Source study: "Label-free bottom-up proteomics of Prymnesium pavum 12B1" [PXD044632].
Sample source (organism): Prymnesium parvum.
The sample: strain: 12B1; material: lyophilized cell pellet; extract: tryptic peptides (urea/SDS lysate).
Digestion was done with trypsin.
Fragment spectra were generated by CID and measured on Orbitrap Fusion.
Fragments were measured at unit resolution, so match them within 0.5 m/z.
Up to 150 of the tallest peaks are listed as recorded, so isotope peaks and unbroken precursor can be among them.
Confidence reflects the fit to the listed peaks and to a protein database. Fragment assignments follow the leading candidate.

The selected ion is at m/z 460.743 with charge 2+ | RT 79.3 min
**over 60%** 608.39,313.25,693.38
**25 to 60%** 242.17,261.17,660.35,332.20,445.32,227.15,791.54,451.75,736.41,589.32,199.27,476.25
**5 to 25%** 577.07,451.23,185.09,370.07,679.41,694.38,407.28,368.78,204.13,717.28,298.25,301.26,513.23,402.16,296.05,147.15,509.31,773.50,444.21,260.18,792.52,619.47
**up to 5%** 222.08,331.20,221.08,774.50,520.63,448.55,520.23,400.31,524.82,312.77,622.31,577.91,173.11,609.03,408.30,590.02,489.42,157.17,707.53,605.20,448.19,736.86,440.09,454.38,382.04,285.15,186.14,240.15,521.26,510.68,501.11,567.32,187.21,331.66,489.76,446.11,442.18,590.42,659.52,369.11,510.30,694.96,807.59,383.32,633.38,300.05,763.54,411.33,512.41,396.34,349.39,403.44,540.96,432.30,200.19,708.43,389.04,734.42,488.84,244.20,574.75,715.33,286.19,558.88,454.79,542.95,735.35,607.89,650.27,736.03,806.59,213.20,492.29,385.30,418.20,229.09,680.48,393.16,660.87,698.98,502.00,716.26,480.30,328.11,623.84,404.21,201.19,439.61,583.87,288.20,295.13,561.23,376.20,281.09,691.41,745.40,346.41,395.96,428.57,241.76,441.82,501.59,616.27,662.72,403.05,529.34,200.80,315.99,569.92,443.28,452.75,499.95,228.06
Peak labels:
mz,ion
147.15,y1
157.17,a2
185.09,b2
204.13,y2
242.17,b3
261.17,y3
285.15,a4
313.25,b4
332.20,y4
368.78,y8++
445.32,y5
451.75,prec-H2O++
476.25,b5
589.32,b6
608.39,y6
660.35,b7
679.41,y7
680.48,y7 13C
717.28,b8
736.41,y8
Peptide call: (+27.99)-GVGAYLAGGK [probable, 90%]
Formula: C41H65N11O13 | Calculated mass: 919.4763 Da | Matched intensity: 49% | Bond coverage: 8 of 9 | Precursor neutral mass: 919.471 Da | Order not shown by the fragments: G1-V2